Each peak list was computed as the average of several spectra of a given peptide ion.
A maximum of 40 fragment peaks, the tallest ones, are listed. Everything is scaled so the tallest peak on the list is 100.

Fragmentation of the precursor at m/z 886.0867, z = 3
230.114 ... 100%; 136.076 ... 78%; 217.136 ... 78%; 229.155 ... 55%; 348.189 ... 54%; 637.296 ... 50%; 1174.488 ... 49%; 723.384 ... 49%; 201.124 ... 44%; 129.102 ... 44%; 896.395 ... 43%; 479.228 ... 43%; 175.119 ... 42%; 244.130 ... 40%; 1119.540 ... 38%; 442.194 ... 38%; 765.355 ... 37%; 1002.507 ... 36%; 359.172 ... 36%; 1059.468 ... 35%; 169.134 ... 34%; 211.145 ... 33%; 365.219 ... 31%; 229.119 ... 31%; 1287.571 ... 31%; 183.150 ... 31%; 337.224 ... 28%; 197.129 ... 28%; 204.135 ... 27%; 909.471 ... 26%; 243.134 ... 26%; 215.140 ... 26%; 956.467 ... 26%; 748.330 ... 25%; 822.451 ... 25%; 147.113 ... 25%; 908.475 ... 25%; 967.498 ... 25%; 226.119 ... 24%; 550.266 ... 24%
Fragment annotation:
147.113: y1+ +K
204.135: y2+ +G
348.189: y4+ +GS
479.228: y5+ +M
550.266: y6+ +A
637.296: y7+ +S
765.355: y8+ +Q
896.395: y9+ +M
1059.468: y10+ +Y
1174.488: y11+ +D
1287.571: y12+ +L
129.102: y1-H2O+
748.330: y8-NH3+
197.129: b2-CH4SO+
723.384: b7-CH4SO+
359.172: internal-PFN
365.219: internal-APPV
136.076: imm. Y
Candidate sequences: {"M[+15.9949]IPFNAPPVVGTELDYMQSAMGSGK": "90%"}
Mods: oxidation on M1
Calculated monoisotopic mass: 2655.2383 Da
Intensity explained: 46%
Backbone bonds with an ion: 11 of 24
From protein: dTDP-4-amino-4,6-dideoxygalactose transaminase (wecE, P27833)
Protein positions: 1-25
Taxon: Escherichia coli
Order not fixed by the main ion series: M1-E13, G22-S23

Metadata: Taxonomy: Escherichia coli. Ion dissociation was performed by HCD.